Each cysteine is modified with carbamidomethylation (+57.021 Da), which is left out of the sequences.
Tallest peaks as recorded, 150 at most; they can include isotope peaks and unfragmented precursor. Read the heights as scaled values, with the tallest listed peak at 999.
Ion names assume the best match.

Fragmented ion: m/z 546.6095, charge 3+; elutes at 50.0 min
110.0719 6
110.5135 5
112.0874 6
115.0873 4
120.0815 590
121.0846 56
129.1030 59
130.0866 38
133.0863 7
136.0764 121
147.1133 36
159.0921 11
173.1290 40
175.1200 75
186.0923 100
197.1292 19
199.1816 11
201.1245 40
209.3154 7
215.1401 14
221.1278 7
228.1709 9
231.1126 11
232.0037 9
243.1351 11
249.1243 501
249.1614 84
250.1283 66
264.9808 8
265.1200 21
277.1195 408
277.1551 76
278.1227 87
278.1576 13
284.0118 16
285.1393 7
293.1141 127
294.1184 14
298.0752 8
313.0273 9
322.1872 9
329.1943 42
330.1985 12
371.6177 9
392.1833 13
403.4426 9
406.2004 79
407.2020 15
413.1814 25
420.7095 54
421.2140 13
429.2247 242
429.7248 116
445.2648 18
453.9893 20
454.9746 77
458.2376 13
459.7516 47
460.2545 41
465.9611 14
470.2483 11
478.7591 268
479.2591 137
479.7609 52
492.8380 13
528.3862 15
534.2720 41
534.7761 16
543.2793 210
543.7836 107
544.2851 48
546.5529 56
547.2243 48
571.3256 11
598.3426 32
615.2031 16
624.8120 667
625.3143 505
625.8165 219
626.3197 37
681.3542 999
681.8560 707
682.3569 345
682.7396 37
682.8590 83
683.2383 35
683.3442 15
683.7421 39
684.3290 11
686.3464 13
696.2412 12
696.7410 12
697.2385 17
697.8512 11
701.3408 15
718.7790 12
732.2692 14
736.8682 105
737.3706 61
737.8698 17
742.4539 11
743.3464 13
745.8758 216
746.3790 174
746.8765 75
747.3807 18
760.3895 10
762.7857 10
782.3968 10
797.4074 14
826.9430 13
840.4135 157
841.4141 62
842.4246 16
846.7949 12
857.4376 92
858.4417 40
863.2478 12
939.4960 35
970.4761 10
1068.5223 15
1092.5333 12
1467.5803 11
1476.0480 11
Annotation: 175.1200 = y1+, 445.2648 = y3+, 760.3895 = y5+, 857.4376 = y6+, 429.2247 = y6++, 478.7591 = y7++, 543.2793 = y8++, 624.8120 = y9++, 681.3542 = y10++, 745.8758 = y11++, 277.1195 = b2+, 840.4135 = y6-NH3+, 420.7095 = y6-NH3++, 470.2483 = y7-NH3++, 1068.5223 = y8-NH3+, 534.2720 = y8-H2O++, 736.8682 = y11-H2O++, 249.1243 = a2+, 197.1292 = int(VP), 215.1401 = int(EI-CO), 243.1351 = int(EI), 249.1614 = int(IY-CO), 265.1200 = int(YE-CO), 277.1551 = int(IY), 293.1141 = int(YE), 392.1833 = int(YEV), 406.2004 = int(EIY), 413.1814 = int(PWE), 112.0874 = imm(R-NH3), 120.0815 = imm(F), 136.0764 = imm(Y), 159.0921 = imm(W), 121.0846 = imm(F) isotope, 250.1283 = a2+ isotope, 278.1227 = b2+ isotope, 278.1576 = int(IY) isotope, 294.1184 = int(YE) isotope, 407.2020 = int(EIY) isotope, 421.2140 = y6-NH3++ isotope, 429.7248 = y6++ isotope, 479.2591 = y7++ isotope, 479.7609 = y7++ 2nd isotope, 534.7761 = y8-H2O++ isotope, 543.7836 = y8++ isotope, 544.2851 = y8++ 2nd isotope, 625.3143 = y9++ isotope, 625.8165 = y9++ 2nd isotope, 626.3197 = y9++ 3rd isotope, 681.8560 = y10++ isotope, 682.3569 = y10++ 2nd isotope, 682.8590 = y10++ 3rd isotope, 737.3706 = y11-H2O++ isotope, 737.8698 = y11-H2O++ 2nd isotope, 746.3790 = y11++ isotope, 746.8765 = y11++ 2nd isotope, 747.3807 = y11++ 3rd isotope, 841.4141 = y6-NH3+ isotope, 842.4246 = y6-NH3+ 2nd isotope, 858.4417 = y6+ isotope
Assignment: FEIYEVPWENRR
Confidence: 0.99
Chemical formula: C76H108N20O21; Cleavages seen: 9 of 11; Measured neutral mass: 1636.807 Da; Order taken from the database: W8-E9, N10-R11

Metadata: This sample is of Homo sapiens origin. The fragmentation method was HCD.